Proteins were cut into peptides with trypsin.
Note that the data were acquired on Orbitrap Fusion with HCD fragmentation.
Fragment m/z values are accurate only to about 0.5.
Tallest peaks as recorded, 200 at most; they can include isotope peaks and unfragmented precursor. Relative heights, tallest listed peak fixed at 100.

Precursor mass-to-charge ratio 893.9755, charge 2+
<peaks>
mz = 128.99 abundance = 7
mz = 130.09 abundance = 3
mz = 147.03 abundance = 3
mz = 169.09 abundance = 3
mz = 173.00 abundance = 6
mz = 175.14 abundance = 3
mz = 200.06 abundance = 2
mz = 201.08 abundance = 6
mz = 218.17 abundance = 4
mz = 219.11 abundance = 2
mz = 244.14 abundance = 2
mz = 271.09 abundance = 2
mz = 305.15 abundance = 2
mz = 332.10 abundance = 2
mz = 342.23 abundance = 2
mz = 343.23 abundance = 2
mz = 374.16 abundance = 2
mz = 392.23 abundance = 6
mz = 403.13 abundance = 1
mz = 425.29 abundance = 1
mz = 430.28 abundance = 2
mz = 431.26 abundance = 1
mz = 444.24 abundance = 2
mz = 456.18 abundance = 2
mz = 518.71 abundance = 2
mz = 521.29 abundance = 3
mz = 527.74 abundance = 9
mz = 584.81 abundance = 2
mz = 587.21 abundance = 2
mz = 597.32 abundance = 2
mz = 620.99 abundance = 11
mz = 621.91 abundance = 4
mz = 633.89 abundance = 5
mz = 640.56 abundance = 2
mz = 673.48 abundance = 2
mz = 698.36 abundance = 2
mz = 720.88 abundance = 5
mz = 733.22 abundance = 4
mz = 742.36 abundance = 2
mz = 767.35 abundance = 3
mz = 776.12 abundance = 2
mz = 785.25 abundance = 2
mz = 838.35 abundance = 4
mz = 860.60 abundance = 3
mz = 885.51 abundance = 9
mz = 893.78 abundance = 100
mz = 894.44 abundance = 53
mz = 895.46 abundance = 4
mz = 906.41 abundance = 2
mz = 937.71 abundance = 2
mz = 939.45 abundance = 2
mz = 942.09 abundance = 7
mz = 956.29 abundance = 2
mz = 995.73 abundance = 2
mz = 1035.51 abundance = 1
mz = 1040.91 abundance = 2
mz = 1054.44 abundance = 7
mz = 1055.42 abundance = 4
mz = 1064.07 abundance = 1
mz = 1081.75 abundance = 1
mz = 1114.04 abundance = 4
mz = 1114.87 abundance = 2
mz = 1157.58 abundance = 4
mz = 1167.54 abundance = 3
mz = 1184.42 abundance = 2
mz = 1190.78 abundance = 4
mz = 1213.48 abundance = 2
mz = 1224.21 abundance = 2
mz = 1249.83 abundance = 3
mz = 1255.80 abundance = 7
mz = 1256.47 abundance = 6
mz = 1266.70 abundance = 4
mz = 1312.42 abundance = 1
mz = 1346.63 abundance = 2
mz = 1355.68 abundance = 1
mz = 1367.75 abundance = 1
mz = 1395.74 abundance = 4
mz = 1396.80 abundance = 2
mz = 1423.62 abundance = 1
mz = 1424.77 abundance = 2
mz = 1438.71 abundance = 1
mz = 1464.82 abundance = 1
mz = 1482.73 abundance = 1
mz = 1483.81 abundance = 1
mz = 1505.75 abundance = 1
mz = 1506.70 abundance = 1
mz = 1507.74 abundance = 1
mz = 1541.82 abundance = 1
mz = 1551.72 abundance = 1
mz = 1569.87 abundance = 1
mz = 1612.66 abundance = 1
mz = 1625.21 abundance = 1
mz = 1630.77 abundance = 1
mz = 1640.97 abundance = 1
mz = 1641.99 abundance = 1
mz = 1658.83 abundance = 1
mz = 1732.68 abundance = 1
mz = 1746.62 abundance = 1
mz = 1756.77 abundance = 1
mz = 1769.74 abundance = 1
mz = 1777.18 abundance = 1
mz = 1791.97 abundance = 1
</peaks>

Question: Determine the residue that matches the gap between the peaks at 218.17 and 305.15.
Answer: The step is 86.98; serine (S) has residue mass 87.03 and matches it.

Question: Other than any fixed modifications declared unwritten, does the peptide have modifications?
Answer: Nope.

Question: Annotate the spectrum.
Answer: [(147.03, "y1"), (218.17, "y2"), (305.15, "y3"), (392.23, "y4"), (521.29, "y5"), (1190.78, "y12"), (1346.63, "y14"), (1483.81, "y15"), (1630.77, "y16"), (597.32, "b5"), (767.35, "b7"), (838.35, "b8"), (939.45, "b9"), (1054.44, "b10"), (527.74, "b10++"), (1167.54, "b11"), (1266.70, "b12"), (633.89, "b12++"), (1395.74, "b13"), (698.36, "b13++"), (1482.73, "b14"), (1569.87, "b15"), (1640.97, "b16"), (200.06, "y2-H2O"), (201.08, "y2-NH3"), (374.16, "y4-H2O"), (1464.82, "b14-H2O"), (1551.72, "b15-H2O"), (1367.75, "a13"), (1541.82, "a15"), (1055.42, "b10 13C"), (1396.80, "b13 13C"), (1641.99, "b16 13C")]

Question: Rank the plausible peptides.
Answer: RFHGVGLATDIVESSAK
Probability: 99%

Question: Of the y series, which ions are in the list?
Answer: y1, y2, y3, y4, y5, y12, y14, y15 and y16.